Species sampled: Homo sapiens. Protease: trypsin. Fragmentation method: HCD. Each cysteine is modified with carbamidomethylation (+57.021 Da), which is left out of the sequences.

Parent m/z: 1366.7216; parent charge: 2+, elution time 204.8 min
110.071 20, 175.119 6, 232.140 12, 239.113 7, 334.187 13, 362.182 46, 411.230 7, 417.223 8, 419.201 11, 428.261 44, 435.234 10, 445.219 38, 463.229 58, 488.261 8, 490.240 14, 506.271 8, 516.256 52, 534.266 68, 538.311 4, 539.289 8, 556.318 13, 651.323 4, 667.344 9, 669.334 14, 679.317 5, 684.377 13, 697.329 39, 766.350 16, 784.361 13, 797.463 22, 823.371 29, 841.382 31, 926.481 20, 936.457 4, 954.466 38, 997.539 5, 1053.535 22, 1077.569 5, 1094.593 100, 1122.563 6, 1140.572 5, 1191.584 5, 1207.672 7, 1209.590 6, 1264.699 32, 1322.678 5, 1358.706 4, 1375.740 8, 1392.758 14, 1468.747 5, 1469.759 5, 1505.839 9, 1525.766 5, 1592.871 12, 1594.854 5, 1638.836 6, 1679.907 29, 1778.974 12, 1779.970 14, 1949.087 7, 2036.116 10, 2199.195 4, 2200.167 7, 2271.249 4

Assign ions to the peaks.
110.071 [imm H], 175.119 [y1], 232.140 [y2], 239.113 [internal-HT], 334.187 [a3], 362.182 [b3], 411.230 [y4-NH3], 428.261 [y4], 435.234 [a4], 445.219 [b4-H2O], 463.229 [b4], 506.271 [a5], 516.256 [b5-H2O], 534.266 [b5], 539.289 [y5-NH3], 556.318 [y5], 667.344 [internal-PAELQQ], 669.334 [a6], 679.317 [b6-H2O], 684.377 [y6], 697.329 [b6], 766.350 [b7-H2O], 784.361 [b7], 797.463 [y7], 823.371 [b8-H2O], 841.382 [b8], 936.457 [b9-H2O], 954.466 [b9], 997.539 [y9], 1053.535 [b10], 1077.569 [y10-NH3], 1094.593 [y10], 1122.563 [b11-H2O], 1140.572 [b11], 1207.672 [y11], 1209.590 [b12-H2O], 1264.699 [y12], 1322.678 [b13-H2O], 1375.740 [y13-NH3], 1392.758 [y13], 1468.747 [b14], 1469.759 [b14 13C], 1505.839 [y14], 1525.766 [b15], 1592.871 [y15], 1638.836 [b16], 1679.907 [y16], 1778.974 [y17], 1779.970 [y17 13C], 1949.087 [y19], 2036.116 [y20]

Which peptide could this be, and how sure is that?
[Gln->pyro-Glu]-QLHTAYSGLVSSLQGLPAELQQPVGR
Certainty: 99%
Close rivals: nothing close

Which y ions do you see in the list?
y1, y2, y4, y5, y6, y7, y9, y10, y11, y12, y13, y14, y15, y16, y17, y19 and y20.

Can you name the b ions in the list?
b3, b4, b5, b6, b7, b8, b9, b10, b11, b14, b15 and b16.

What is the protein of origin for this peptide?
Perilipin-4 (PLIN4, Q96Q06), residues 1279 to 1304.

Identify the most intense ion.
m/z 1094.593 is assigned as y10, that is, the last 10 residues (PAELQQPVGR), charge 1+.